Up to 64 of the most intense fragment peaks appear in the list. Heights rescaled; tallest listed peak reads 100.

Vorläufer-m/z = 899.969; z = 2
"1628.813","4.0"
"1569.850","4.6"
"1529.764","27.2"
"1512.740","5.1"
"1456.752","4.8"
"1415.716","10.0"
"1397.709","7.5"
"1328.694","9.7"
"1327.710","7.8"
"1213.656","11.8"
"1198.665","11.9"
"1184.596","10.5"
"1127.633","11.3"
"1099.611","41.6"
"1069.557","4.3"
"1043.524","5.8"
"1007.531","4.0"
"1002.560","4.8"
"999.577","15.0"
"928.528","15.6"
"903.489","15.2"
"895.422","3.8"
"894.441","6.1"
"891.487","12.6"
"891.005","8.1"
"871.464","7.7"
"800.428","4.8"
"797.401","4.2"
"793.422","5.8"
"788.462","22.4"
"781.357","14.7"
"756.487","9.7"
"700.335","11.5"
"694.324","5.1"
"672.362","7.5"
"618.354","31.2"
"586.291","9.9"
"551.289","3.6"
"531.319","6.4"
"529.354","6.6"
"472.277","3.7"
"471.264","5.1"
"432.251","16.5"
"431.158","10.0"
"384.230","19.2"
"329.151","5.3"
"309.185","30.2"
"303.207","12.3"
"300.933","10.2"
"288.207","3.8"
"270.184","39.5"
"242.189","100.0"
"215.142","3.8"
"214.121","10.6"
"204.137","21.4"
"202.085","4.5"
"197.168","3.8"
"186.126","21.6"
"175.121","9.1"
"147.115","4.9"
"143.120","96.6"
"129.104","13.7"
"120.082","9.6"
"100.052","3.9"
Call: [+57.0215]-IVNSDNPVDGISVEVGK [leaning]
Observed mass: 1797.923 Da
Marked peaks:
"1628.813","4.0" = ?
"1569.850","4.6" = ?
"1529.764","27.2" = y15
"1512.740","5.1" = y15-NH3
"1456.752","4.8" = ?
"1415.716","10.0" = y14
"1397.709","7.5" = y14-H2O
"1328.694","9.7" = y13
"1327.710","7.8" = ?
"1213.656","11.8" = y12
"1198.665","11.9" = ?
"1184.596","10.5" = ?
"1127.633","11.3" = ?
"1099.611","41.6" = y11
"1069.557","4.3" = ?
"1043.524","5.8" = ?
"1007.531","4.0" = ?
"1002.560","4.8" = y10
"999.577","15.0" = ?
"928.528","15.6" = ?
"903.489","15.2" = y9
"895.422","3.8" = ?
"894.441","6.1" = ?
"891.487","12.6" = ?
"891.005","8.1" = ?
"871.464","7.7" = ?
"800.428","4.8" = ?
"797.401","4.2" = ?
"793.422","5.8" = ?
"788.462","22.4" = y8
"781.357","14.7" = ?
"756.487","9.7" = ?
"700.335","11.5" = b6
"694.324","5.1" = ?
"672.362","7.5" = ?
"618.354","31.2" = y6
"586.291","9.9" = b5
"551.289","3.6" = ?
"531.319","6.4" = y5
"529.354","6.6" = ?
"472.277","3.7" = ?
"471.264","5.1" = b4
"432.251","16.5" = y4
"431.158","10.0" = internal NSDN
"384.230","19.2" = b3
"329.151","5.3" = ?
"309.185","30.2" = ?
"303.207","12.3" = y3
"300.933","10.2" = ?
"288.207","3.8" = ?
"270.184","39.5" = b2
"242.189","100.0" = a2
"215.142","3.8" = ?
"214.121","10.6" = internal VN
"204.137","21.4" = y2
"202.085","4.5" = internal NS
"197.168","3.8" = ?
"186.126","21.6" = y2-H2O
"175.121","9.1" = ?
"147.115","4.9" = y1
"143.120","96.6" = a1
"129.104","13.7" = y1-H2O
"120.082","9.6" = ?
"100.052","3.9" = ?

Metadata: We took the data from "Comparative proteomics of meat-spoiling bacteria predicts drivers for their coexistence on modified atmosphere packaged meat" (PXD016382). Proteolysis was carried out with trypsin. Instrument and fragmentation method: Q Exactive HF-X, HCD.